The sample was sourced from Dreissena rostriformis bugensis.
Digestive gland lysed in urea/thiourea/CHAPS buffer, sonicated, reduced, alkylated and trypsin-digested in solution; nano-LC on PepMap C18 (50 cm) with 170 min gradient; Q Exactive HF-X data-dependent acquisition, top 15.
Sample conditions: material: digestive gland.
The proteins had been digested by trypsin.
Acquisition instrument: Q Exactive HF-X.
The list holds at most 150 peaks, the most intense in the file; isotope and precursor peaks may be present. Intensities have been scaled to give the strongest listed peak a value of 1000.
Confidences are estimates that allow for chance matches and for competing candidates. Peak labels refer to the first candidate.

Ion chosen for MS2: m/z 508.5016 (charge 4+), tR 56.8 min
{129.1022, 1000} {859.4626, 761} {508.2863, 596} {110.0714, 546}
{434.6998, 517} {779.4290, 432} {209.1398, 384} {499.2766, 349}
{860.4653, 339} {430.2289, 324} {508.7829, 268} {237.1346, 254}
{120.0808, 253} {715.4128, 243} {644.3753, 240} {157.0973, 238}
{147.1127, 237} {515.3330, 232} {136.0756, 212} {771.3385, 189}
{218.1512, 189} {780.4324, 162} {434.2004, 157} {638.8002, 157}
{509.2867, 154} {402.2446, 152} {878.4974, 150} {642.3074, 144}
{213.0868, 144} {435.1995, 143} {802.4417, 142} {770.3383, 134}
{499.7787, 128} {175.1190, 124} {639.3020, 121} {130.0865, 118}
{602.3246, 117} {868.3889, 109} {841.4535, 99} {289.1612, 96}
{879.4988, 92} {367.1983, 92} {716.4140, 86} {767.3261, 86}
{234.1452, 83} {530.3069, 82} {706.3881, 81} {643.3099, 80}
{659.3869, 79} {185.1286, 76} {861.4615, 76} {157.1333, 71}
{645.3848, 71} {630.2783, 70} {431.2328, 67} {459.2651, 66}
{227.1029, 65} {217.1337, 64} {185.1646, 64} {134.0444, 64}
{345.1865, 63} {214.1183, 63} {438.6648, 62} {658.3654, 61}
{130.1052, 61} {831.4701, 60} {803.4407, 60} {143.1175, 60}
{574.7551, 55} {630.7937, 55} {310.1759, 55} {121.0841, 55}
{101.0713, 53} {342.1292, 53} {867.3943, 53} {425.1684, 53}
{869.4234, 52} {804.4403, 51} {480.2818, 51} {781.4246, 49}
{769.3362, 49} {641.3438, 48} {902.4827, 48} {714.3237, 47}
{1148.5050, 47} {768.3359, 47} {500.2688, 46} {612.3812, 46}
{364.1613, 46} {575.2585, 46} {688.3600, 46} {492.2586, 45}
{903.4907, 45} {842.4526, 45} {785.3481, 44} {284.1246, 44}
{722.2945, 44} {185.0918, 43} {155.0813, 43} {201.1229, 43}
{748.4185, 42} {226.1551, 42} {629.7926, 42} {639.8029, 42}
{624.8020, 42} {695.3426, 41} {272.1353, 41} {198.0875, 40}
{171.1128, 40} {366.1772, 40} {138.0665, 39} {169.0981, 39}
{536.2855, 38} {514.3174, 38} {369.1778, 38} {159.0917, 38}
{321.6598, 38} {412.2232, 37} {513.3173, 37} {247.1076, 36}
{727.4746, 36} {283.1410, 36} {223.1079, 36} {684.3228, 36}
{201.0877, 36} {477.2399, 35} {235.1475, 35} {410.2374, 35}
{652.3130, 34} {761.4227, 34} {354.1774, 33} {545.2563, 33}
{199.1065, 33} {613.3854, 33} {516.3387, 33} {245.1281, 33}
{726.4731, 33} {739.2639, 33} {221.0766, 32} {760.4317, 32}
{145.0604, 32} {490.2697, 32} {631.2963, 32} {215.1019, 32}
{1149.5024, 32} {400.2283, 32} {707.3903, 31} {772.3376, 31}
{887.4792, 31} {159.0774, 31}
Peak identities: 147.1127 y1 +K, 218.1512 y2 +A, 430.2289 y4 +PD, 545.2563 y5 +D, 642.3074 y6 +P, 321.6598 y6++, 226.1551 b2 +KP, 785.3481 b6, 638.8002 b10++, 695.3426 b11++ +I, 129.1022 y1-H2O, 130.0865 y1-NH3, 201.1229 y2-NH3, 412.2232 y4-H2O, 169.0981 b3-H2O++, 227.1029 b4-NH3++, 767.3261 b6-H2O, 629.7926 b10-H2O++, 110.0714 imm H, 159.0917 imm W, 130.1052 y1-H2O isotope, 431.2328 y4 isotope, 639.3020 b10++ isotope, 639.8029 b10++ 2nd isotope, 643.3099 y6 isotope, 768.3359 b6-H2O isotope
Top hit: KPEDWEKPEHIPDPDAK [0.99]
PTMs: none
Mass error: +1.4 ppm
Cleavages seen: 8 of 16
Source protein: Calreticulin (DPMN_030533, A0A9D4RI67)
Position in protein: 233-249
Measured neutral mass: 2029.977 Da
Stretches of unproven order: K1-P2, E3-E6, K7-H10, P14-D15